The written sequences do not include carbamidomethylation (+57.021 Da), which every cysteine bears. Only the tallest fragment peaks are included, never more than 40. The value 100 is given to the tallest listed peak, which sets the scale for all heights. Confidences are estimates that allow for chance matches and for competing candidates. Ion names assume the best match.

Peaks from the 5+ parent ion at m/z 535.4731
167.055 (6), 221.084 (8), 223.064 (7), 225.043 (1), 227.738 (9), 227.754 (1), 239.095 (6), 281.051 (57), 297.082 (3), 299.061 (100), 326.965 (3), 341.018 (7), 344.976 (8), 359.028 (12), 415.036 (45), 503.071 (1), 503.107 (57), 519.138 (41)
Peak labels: -
Call: APAPAAPAAEPQAEAPVASSEQSVAVKE, probability 0.60

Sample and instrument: Cleavage enzyme: trypsin. Fragmentation by HCD.